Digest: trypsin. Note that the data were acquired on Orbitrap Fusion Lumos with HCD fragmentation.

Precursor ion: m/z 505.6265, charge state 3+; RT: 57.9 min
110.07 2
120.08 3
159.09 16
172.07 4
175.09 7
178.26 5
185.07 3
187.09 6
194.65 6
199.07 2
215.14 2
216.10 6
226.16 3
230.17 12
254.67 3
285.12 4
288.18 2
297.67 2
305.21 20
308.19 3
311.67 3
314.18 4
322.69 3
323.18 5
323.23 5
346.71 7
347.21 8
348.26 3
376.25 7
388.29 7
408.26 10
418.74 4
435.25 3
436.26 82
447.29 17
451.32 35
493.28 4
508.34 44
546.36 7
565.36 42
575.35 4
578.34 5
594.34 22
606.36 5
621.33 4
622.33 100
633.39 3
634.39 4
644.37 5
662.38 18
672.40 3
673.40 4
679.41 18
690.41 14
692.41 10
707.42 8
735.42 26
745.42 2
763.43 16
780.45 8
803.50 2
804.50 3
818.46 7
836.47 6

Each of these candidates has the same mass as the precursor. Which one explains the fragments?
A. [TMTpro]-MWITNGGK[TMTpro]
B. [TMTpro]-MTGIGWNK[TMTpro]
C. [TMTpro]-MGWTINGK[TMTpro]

Choice A ([TMTpro]-MWITNGGK[TMTpro]).

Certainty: firm, 99%
Fragment annotation: 622.33 (b2+) | 436.26 (b1+) | 508.34 (y2+) | 565.36 (y3+) | 451.32 (y1+) | 735.42 (b3+) | 594.34 (a2+) | 305.21 (whole tag) | 679.41 (y4+) | 662.38 (y4-NH3+) | 763.43 (y5-NH3+) | 159.09 (imm(W)) | 408.26 (a1+) | 707.42 (a3+) | 780.45 (y5+) | 818.46 (b4-H2O+) | 216.10 (internal-TN) | 836.47 (b4+) | 172.07 (internal-NG) | 254.67 (y2++) | 226.16 (y1++) | 215.14 (internal-IT)